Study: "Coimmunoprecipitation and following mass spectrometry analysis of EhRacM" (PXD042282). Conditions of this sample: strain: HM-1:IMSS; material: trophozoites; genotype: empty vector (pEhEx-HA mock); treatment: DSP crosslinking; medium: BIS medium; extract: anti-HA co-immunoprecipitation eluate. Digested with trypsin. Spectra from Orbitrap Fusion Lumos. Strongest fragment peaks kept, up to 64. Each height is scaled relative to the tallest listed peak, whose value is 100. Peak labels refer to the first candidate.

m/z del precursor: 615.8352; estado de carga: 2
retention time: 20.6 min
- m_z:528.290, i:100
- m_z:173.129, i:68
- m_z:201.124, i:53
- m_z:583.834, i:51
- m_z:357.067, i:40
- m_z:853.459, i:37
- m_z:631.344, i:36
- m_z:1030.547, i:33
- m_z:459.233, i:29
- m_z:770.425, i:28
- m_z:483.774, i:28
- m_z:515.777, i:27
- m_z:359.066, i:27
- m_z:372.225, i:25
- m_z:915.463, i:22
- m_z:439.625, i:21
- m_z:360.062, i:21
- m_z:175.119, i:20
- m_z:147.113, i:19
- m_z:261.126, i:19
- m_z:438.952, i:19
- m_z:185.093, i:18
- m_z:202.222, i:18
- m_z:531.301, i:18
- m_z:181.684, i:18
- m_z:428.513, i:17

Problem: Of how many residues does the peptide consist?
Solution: Residue count: 10.

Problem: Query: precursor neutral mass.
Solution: 1229.656 Da = 2 × (m/z − 1.00728).

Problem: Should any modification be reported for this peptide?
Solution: Reportable modification: yes; oxidation on M4.

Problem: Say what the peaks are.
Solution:
y1 175.119
y4 528.290
y6 770.425
y7^2 459.233
y8 1030.547
y8^2 515.777
b2 201.124
y7-64 853.459
a2 173.129
parent-64^2 583.834
internal LM[Oxidation] 261.126

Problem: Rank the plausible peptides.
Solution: TVLM[Oxidation]NKPQQR
How sure: 0.99
Close rivals: none in contention

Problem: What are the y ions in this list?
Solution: y1, y4, y6, y7 and y8.

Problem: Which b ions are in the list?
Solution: b2.

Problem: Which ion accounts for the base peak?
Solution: The ion observed at m/z 528.290 is y4. It represents the last 4 residues (PQQR), charge 1+.